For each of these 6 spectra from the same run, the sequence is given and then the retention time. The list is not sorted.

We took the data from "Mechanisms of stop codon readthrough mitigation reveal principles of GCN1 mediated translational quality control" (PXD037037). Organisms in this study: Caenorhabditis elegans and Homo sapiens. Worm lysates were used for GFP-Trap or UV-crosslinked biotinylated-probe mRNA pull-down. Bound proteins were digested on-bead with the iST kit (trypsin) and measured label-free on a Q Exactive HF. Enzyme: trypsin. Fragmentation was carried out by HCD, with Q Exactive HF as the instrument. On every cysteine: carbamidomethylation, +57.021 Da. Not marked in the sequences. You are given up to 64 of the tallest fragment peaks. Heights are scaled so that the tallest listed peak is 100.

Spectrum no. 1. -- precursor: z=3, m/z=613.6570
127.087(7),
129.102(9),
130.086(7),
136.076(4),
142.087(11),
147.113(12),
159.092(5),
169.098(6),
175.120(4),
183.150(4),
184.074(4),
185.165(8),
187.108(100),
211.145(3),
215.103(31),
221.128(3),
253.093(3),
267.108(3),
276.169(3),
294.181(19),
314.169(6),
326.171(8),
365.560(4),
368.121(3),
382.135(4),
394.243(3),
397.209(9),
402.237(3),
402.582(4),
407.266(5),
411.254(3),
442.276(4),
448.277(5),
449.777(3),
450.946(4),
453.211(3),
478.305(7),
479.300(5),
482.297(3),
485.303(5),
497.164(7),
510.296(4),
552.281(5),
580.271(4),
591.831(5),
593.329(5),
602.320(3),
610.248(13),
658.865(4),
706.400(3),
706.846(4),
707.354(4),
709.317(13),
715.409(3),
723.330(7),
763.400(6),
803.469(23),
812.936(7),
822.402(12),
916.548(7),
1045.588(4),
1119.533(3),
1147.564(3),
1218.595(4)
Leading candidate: DVVIDDHEIPLDALFK - confident
Ions assigned:
129.102 → y(1)-H2O
130.086 → y(1)-NH3
147.113 → y(1)
183.150 → int. IP-CO
187.108 → a(2)
211.145 → int. IP
215.103 → b(2)
253.093 → int. DH
267.108 → int. HE
276.169 → y(2)-H2O
294.181 → y(2)
314.169 → b(3)
326.171 → int. PLD
368.121 → int. DDH
382.135 → int. DHE
397.209 → int. PLDA
402.237 → y(7)^2
407.266 → y(3)
449.777 → y(8)-H2O^2
478.305 → y(4)
497.164 → int. DDHE
510.296 → int. PLDAL
591.831 → y(10)^2
593.329 → y(5)
763.400 → y(13)^2
803.469 → y(7)
812.936 → y(14)^2
916.548 → y(8)
1045.588 → y(9)
Recorded at 142.5 min

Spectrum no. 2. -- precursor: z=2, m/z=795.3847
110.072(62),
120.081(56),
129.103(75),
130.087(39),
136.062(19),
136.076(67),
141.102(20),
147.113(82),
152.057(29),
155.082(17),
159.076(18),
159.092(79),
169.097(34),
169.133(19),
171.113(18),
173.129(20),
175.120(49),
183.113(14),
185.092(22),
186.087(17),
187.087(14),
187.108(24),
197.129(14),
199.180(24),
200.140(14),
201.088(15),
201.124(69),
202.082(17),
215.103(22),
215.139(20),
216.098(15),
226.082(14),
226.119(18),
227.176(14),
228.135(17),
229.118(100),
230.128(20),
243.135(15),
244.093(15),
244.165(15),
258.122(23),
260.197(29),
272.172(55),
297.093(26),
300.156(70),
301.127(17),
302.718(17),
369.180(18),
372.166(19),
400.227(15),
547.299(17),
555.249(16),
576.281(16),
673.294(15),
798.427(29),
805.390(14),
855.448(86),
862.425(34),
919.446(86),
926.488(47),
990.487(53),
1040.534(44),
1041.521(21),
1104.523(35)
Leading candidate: VEAWNAGPAM(ox)FQPR - confident
Ions assigned:
120.081 → Imm-F
159.092 → Imm-W
175.120 → y(1)
201.124 → a(2)
226.119 → int. AGP
229.118 → b(2)
272.172 → y(2)
300.156 → b(3)
372.166 → int. AWN
400.227 → y(3)
547.299 → y(4)
798.427 → y(7)-CH4SO
855.448 → y(8)-CH4SO
862.425 → y(7)
919.446 → y(8)
926.488 → y(9)-CH4SO
990.487 → y(9)
1040.534 → y(10)-CH4SO
1104.523 → y(10)
Recorded at 99.8 min

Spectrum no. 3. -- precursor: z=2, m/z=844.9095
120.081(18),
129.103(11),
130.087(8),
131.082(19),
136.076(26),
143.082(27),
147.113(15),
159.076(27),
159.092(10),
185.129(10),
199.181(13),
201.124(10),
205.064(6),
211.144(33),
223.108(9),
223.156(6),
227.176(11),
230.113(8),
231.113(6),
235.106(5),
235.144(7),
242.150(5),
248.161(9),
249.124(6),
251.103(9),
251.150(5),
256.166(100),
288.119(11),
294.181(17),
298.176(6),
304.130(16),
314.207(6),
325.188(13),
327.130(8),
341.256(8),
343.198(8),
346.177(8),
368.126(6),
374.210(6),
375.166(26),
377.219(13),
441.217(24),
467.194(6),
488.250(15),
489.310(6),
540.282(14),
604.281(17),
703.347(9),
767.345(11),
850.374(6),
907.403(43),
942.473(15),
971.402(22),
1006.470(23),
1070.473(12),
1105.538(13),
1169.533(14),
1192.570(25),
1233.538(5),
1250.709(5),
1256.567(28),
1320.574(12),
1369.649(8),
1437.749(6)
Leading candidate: AALLSYVGM(ox)YYM(ox)FK - confident
Ions assigned:
120.081 → Imm-F
129.103 → y(1)-H2O
130.087 → y(1)-NH3
136.076 → Imm-Y
143.082 → b(2)
147.113 → y(1)
256.166 → b(3)
294.181 → y(2)
314.207 → int. LLS
368.126 → int. GM(ox)Y
377.219 → y(3)-CH4SO
441.217 → y(3)
467.194 → int. YVGM(ox)
540.282 → y(4)-CH4SO
604.281 → y(4)
703.347 → y(5)-CH4SO
767.345 → y(5)
907.403 → y(7)-CH4SO
971.402 → y(7)
1006.470 → y(8)-CH4SO
1070.473 → y(8)
1169.533 → y(9)-CH4SO
1233.538 → y(9)
1256.567 → y(10)-CH4SO
1320.574 → y(10)
1369.649 → y(11)-CH4SO
Recorded at 141.6 min

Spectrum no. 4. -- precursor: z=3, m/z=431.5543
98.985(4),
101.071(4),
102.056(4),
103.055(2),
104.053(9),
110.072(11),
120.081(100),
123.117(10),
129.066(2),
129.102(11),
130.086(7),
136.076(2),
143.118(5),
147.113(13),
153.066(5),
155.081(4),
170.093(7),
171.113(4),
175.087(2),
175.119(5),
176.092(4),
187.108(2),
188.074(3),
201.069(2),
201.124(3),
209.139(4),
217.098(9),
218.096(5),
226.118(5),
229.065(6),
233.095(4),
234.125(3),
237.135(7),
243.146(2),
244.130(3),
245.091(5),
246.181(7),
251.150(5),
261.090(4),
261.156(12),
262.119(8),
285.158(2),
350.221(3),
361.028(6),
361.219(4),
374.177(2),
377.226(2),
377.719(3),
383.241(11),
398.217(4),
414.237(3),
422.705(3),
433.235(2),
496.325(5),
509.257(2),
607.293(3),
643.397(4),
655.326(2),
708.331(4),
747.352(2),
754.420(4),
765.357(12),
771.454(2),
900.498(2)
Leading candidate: FNMEQFLHVK - confident
Ions assigned:
101.071 → Imm-Q
102.056 → Imm-E
104.053 → Imm-M
110.072 → Imm-H
120.081 → Imm-F
129.102 → y(1)-H2O
130.086 → y(1)-NH3
147.113 → y(1)
209.139 → int. HV-CO
233.095 → int. ME-CO
234.125 → a(2)
237.135 → int. HV
245.091 → b(2)-NH3
246.181 → y(2)
251.150 → int. LH
261.090 → int. ME
262.119 → b(2)
350.221 → int. LHV
377.719 → y(6)-NH3^2
383.241 → y(3)
398.217 → int. FLH
496.325 → y(4)
643.397 → y(5)
754.420 → y(6)-NH3
771.454 → y(6)
900.498 → y(7)
Recorded at 126.5 min

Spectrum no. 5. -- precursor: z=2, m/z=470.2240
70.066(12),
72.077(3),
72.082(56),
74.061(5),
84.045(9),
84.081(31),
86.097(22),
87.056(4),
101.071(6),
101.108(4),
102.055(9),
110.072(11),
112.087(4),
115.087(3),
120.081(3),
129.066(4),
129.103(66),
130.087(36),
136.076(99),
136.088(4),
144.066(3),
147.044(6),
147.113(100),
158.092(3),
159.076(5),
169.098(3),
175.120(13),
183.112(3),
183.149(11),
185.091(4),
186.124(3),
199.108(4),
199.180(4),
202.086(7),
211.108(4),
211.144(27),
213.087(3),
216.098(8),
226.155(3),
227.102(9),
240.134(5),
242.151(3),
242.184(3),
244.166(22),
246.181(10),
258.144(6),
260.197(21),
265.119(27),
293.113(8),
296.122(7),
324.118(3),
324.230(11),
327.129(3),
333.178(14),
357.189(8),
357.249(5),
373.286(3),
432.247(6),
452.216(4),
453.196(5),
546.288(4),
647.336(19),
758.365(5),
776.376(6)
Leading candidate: YETNVGEK - confident
Ions assigned:
72.082 → Imm-V
74.061 → Imm-T
84.045 → Imm-E-H2O
84.081 → Imm-K-NH3
87.056 → Imm-N
101.108 → Imm-K
102.055 → Imm-E
129.103 → y(1)-H2O
130.087 → y(1)-NH3
136.076 → Imm-Y
147.113 → y(1)
216.098 → int. TN
258.144 → y(2)-H2O
265.119 → a(2)
293.113 → b(2)
333.178 → y(3)
432.247 → y(4)
546.288 → y(5)
647.336 → y(6)
758.365 → y(7)-H2O
776.376 → y(7)
Recorded at 19.3 min

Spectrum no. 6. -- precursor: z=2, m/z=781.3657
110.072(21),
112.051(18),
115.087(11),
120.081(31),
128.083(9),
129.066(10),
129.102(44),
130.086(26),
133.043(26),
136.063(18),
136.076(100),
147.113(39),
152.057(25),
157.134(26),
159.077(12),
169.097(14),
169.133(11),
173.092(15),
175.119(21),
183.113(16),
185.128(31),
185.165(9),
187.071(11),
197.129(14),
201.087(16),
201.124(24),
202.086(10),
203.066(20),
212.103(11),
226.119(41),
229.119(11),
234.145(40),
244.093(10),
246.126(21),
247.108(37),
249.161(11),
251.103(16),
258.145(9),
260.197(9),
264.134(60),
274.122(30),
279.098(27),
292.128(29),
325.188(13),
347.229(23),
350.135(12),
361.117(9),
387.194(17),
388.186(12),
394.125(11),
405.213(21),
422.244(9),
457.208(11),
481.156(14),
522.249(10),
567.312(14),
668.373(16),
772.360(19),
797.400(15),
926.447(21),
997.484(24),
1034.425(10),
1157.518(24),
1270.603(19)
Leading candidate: QYLCAEETGYLSK - confident
Ions assigned:
129.102 → y(1)-H2O
130.086 → y(1)-NH3
133.043 → Imm-C(cam)
136.076 → Imm-Y
147.113 → y(1)
159.077 → int. TG
173.092 → int. AE-CO
183.113 → int. LS-H2O
201.087 → int. AE
201.124 → int. LS
234.145 → y(2)
264.134 → a(2)
274.122 → b(2)-H2O
292.128 → b(2)
347.229 → y(3)
361.117 → int. CAE
388.186 → b(3)-NH3
405.213 → b(3)
567.312 → y(5)
772.360 → precursor-H2O^2
797.400 → y(7)
926.447 → y(8)
997.484 → y(9)
1034.425 → b(9)-H2O
1157.518 → y(10)
1270.603 → y(11)
Recorded at 85.1 min